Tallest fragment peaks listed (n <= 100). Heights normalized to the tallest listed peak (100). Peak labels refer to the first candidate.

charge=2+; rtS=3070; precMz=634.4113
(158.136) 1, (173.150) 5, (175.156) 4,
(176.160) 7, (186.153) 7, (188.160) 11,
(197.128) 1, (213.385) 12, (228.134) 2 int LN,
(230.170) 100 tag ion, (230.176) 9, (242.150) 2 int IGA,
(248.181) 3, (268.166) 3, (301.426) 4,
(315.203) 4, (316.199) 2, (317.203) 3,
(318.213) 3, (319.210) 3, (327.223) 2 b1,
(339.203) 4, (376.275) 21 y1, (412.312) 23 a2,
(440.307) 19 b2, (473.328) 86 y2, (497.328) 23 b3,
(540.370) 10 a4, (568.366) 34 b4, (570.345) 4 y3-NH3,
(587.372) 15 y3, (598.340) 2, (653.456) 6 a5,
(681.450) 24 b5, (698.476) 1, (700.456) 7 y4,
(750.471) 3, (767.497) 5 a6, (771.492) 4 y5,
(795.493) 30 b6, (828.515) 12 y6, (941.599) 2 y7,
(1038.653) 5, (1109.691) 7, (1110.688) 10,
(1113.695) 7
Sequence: (tmt)-PIGALNPK(tmt)
Certainty: 99%
Mods: a TMT 6/10/11-plex tag on the N-terminus and a TMT 6/10/11-plex tag on K8
Molecular formula: C53[13C]8H104N12[15N]2O14
Precursor mass error: +1.2 ppm
Intensity explained: 78%
Bonds covered: 7 of 7
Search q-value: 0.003
Measured neutral mass: 1266.808 Da
Order taken from the database: none

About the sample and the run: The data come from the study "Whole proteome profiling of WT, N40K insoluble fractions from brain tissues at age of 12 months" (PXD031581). The biological source of the sample is Mus musculus. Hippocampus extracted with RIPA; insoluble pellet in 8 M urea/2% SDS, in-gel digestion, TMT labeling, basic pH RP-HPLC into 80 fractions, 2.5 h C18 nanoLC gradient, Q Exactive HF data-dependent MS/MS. The sample: run type: fraction series; material: hippocampus; time: 12 months of age; extract: RIPA-insoluble fraction (8 M urea, 2% SDS); tmt mix: wild type and N40K transgenic; fraction: 28. The peptides come from proteins digested with trypsin. Run on Q Exactive HF, fragmented with HCD.